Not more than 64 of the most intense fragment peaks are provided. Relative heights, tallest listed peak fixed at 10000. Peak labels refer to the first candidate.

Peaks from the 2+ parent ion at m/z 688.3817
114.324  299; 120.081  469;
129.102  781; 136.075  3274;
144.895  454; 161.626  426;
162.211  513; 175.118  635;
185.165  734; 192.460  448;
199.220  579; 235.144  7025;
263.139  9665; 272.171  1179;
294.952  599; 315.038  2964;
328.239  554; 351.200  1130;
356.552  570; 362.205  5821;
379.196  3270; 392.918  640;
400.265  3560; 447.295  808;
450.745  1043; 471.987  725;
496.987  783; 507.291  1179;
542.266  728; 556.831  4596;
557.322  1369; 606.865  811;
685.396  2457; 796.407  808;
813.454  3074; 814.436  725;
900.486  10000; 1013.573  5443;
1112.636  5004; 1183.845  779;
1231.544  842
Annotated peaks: y1 at 175.118, y2 at 272.171, y3 at 400.265, y6 at 685.396, y7 at 813.454, y8 at 900.486, y8++ at 450.745, y9 at 1013.573, y9++ at 507.291, y10 at 1112.636, b2 at 263.139, b3 at 362.205, a2 at 235.144, imm(Y) at 136.075
Peptide call: YVVISQGLDKPR isolated at M+1 (0.90)
Modifications: none
Calculated mass: 1373.7667 Da
Intensity explained: 68%
From protein: Prolow-density lipoprotein receptor-related protein 1 (LRP1, Q07954)
Observed mass: 1374.749 Da (M+1 peak)
Residues whose order the peaks leave open: Y1-V2, G7-D9

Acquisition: Taxon: Homo sapiens. Protease used: trypsin. Fragmentation used: HCD.